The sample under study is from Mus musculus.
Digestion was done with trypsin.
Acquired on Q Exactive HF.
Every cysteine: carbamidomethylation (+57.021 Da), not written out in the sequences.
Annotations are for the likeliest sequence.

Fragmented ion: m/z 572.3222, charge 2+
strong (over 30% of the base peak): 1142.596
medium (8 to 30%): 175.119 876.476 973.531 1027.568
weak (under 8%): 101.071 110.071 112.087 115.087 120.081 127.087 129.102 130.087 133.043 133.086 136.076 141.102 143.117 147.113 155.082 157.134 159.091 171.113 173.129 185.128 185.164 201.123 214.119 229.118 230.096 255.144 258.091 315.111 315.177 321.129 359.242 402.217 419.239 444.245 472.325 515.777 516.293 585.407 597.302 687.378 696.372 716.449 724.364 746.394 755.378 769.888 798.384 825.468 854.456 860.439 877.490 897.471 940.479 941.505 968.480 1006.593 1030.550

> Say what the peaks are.
175.119 [y1] | 359.242 [y3] | 472.325 [y4] | 585.407 [y5] | 716.449 [y6] | 876.476 [y7] | 973.531 [y8] | 1030.550 [y9] | 515.777 [y9^2] | 171.113 [b2] | 143.117 [a2] | 112.087 [immonium R-NH3] | 133.043 [immonium C(cam)]

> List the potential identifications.
* LGPCMLLALR 0.99

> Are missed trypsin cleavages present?
No missed sites.

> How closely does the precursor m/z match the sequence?
Error in ppm: -0.5 (calculated m/z 572.3225).

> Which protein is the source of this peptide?
C-Maf-inducing protein (Cmip, Q9D486), residues 569 to 578.